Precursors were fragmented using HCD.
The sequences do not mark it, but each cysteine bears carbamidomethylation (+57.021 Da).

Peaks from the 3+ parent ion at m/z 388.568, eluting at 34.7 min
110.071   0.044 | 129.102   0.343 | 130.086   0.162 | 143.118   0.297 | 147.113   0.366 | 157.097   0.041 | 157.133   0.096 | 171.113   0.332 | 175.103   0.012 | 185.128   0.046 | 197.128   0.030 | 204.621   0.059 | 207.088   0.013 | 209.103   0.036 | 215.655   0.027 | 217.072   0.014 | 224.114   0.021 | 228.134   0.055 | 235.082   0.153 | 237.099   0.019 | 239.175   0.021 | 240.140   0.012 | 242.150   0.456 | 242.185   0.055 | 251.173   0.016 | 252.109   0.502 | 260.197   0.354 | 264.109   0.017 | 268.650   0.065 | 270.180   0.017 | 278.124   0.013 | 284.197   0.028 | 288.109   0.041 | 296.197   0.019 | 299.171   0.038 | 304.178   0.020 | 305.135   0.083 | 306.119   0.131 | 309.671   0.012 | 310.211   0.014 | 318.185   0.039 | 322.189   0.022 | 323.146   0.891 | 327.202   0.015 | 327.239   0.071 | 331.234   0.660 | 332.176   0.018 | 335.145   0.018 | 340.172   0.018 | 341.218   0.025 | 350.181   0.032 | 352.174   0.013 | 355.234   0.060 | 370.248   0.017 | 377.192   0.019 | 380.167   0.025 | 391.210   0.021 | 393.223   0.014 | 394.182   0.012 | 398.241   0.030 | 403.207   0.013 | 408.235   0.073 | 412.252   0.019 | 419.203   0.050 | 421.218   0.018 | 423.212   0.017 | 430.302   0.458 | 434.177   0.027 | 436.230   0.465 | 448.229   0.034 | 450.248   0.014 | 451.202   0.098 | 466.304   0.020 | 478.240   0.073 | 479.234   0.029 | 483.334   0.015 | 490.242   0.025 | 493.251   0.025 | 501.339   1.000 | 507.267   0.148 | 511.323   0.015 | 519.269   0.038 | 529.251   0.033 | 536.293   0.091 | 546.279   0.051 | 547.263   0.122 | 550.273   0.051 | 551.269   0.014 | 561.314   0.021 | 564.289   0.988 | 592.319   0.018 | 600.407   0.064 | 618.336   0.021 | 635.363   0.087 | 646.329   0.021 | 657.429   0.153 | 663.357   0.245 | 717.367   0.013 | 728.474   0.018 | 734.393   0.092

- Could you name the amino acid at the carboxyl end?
  K, lysine.

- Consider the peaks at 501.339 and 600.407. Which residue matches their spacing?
  Gap: 99.068 | Match: valine (V) | Residue mass: 99.068

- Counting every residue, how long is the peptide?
  12 residues.

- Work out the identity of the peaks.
  110.071 -> H immonium, 129.102 -> y1-H2O, 130.086 -> y1-NH3, 143.118 -> int. VA-CO, 147.113 -> y1, 157.097 -> int. GV, 157.133 -> int. AI-CO, 171.113 -> int. VA, 185.128 -> int. AI, 209.103 -> int. HA, 215.655 -> y4++, 224.114 -> a2, 228.134 -> int. AGV, 235.082 -> b2-NH3, 242.150 -> int. IAG, 242.185 -> y2-H2O, 251.173 -> y5++, 252.109 -> b2, 260.197 -> y2, 270.180 -> int. VAV, 284.197 -> int. VAL, 299.171 -> int. AGVA, 305.135 -> b3-H2O, 306.119 -> b3-NH3, 322.189 -> int. HAI, 323.146 -> b3, 327.202 -> int. GVAV, 331.234 -> y3, 341.218 -> int. IAGV, 355.234 -> int. AVAL, 393.223 -> int. HAIA, 408.235 -> a4, 419.203 -> b4-NH3, 430.302 -> y4, 436.230 -> b4, 490.242 -> b5-NH3, 501.339 -> y5, 507.267 -> b5, 536.293 -> a6, 546.279 -> b6-H2O, 547.263 -> b6-NH3, 564.289 -> b6, 600.407 -> y6, 635.363 -> a7, 646.329 -> b7-NH3, 657.429 -> y7, 663.357 -> b7, 717.367 -> b8-NH3, 734.393 -> b8

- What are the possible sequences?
  NHAIAGVAVALK
Probability: 99%
Not ruled out: n/a

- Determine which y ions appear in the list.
  y1, y2, y3, y4, y5, y6 and y7.

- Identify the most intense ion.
  m/z 501.339 is identified as y5, representing the last 5 residues (AVALK), charge 1+.

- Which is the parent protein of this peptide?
  Serine hydroxymethyltransferase, cytosolic (SHMT1, P34896), residues 306 to 317.